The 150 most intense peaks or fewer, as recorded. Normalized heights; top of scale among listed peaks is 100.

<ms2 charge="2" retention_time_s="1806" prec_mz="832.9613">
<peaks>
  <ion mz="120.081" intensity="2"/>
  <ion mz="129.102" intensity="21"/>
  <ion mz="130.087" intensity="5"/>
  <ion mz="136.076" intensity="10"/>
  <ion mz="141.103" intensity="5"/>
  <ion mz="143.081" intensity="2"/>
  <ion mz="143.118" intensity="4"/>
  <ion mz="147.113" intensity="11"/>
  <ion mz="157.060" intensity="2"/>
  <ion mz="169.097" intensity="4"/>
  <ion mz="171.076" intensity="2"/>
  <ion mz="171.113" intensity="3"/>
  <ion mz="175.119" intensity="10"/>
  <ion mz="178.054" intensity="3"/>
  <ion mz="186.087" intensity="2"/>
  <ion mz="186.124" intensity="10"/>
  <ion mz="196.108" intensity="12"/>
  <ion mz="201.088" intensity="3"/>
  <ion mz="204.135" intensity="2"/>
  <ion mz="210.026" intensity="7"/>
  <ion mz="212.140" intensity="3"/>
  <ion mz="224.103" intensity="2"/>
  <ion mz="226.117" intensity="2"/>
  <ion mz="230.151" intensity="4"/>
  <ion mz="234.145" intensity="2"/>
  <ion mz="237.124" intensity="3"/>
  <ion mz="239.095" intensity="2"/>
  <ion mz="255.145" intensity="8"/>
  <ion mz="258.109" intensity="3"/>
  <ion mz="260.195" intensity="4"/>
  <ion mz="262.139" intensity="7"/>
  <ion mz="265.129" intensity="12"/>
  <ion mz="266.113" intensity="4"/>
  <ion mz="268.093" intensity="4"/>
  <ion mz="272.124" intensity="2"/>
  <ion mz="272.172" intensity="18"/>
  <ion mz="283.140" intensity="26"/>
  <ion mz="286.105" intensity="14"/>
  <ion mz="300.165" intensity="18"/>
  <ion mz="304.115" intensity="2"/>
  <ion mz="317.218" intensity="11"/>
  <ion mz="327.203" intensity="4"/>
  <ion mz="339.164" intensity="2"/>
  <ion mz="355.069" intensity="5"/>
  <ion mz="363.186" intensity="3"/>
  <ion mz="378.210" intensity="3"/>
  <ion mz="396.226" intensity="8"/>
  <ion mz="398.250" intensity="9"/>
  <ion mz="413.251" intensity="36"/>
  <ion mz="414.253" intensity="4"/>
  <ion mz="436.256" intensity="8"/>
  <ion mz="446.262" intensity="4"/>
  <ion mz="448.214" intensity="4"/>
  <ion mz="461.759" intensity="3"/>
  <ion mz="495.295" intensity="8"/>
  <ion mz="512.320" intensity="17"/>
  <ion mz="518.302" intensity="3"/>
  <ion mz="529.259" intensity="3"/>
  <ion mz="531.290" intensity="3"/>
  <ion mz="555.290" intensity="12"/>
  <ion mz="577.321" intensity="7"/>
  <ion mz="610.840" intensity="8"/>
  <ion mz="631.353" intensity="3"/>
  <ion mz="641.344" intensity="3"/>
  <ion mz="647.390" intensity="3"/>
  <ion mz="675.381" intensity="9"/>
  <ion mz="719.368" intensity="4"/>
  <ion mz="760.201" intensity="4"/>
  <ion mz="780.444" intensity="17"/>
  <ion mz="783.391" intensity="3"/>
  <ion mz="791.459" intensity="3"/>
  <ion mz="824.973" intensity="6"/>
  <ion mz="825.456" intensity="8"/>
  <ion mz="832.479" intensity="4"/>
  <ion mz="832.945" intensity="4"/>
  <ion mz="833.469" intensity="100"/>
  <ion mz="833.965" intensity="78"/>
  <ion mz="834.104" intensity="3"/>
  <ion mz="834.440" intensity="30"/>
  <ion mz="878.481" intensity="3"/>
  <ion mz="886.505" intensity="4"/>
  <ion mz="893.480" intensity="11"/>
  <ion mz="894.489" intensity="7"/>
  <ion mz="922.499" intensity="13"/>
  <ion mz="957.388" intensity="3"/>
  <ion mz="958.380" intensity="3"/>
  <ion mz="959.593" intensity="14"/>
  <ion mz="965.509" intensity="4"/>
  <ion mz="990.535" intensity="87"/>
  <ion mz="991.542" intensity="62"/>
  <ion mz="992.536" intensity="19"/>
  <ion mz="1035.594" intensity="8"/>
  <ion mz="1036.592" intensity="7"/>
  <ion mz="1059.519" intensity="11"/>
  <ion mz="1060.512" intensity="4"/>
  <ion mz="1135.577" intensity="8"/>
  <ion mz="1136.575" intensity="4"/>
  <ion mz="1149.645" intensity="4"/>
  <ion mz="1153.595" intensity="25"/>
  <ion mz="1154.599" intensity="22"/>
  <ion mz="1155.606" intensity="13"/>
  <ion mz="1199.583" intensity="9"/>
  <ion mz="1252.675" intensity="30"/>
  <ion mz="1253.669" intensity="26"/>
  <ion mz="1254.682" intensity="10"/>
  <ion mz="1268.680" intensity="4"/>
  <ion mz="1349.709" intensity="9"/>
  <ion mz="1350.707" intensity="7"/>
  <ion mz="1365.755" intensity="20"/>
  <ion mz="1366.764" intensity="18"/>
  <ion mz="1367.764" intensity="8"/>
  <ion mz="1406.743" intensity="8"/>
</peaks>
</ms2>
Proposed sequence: [Carbamidomethyl]-NKIVYPPQLPGEPR [low, 50%]; or NK[Carbamidomethyl]IVYPPQLPGEPR [very low, 25%]
Positional isomers that this scan does not fully resolve.
Precursor neutral mass: 1663.908 Da
Annotated peaks for the first candidate: 990.535 y9, 991.542 y9 M+1, 413.251 b3, 1252.675 y11, 283.140 b2-NH3, 1253.669 y11 M+1, 1153.595 y10, 1154.599 y10 M+1, 1365.755 y12, 300.165 b2, 272.172 y2, 1366.764 y12 M+1, 512.320 b4, 1155.606 y10 M+2, 555.290 y5, 893.480 y8, 175.119 y1, 1254.682 y11 M+2, 136.076 immonium Y, 675.381 b5, 1135.577 y10-H2O, 1367.764 y12 M+2, 255.145 y2-NH3, 396.226 b3-NH3, 495.295 b4-NH3, 436.256 internal PPQL, 894.489 y8 M+1, 1136.575 y10-H2O M+1, 414.253 b3 M+1, 647.390 a5, 226.117 internal PQ

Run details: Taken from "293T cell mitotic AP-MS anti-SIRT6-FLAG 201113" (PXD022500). Species sampled: Homo sapiens. Sample conditions: strain: HEK293T; material: cells; treatment: paclitaxel (mitotic arrest); time: mitosis; medium: DMEM with 10% fetal bovine serum; extract: anti-FLAG immunoprecipitation, in-gel digest. The peptides come from proteins digested with trypsin. Instrument: Q Exactive HF (fragmentation by HCD).